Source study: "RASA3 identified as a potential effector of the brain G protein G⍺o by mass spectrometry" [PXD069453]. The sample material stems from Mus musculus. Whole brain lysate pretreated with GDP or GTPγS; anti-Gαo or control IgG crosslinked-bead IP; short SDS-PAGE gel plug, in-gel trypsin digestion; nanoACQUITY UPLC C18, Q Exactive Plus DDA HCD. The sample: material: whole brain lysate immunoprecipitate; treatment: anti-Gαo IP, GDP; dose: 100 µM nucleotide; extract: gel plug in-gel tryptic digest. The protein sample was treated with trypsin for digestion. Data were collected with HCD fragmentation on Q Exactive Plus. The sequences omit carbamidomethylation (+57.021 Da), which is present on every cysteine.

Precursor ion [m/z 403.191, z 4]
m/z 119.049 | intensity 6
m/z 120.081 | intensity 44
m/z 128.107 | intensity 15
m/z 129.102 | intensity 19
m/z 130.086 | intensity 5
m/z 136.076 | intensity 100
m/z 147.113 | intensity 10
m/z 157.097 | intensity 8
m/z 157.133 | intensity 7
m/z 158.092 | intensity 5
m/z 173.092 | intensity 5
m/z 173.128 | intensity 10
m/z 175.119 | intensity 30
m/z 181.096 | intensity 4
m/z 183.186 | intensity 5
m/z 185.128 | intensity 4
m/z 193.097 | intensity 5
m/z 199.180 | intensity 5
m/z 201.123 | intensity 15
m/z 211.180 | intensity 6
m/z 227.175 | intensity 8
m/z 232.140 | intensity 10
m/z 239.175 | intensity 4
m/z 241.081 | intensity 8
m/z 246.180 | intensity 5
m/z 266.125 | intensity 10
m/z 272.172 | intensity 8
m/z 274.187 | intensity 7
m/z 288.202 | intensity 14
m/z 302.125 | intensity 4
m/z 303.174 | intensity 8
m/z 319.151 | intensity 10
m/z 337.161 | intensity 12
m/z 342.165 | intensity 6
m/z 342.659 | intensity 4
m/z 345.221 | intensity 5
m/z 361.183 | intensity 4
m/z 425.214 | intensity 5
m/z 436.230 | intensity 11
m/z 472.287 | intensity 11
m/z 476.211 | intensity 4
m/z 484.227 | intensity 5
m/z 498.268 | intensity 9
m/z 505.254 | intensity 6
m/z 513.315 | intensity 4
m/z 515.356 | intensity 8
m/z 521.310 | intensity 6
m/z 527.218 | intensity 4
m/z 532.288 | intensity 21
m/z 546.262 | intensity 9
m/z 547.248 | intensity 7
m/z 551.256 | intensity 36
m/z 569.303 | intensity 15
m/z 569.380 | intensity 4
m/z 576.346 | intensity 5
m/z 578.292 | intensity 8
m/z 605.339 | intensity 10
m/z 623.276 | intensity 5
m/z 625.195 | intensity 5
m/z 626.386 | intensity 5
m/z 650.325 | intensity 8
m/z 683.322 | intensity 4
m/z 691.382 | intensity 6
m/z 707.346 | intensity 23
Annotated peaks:
175.119 → y1+ +R
361.183 → y3+ +AD
181.096 → y3++
546.262 → y5+ +AN
683.322 → y6+ +H
342.165 → y6++
266.125 → b2+ +HQ
337.161 → b3+ +A
484.227 → b4+ +F
342.659 → b6++ +EA
158.092 → y1-NH3+
319.151 → b3-H2O+
436.230 → int LHAN
476.211 → int QAFE
120.081 → immonium F
Match: HQAFEAELHANADR isolated at M+1
Assignment confidence: 75%
Close rivals: HQAFEAELHAN[Deamidated]ADR (prob. 5%)
Species: Mus musculus; Measured neutral mass: 1608.735 Da (M+1 peak)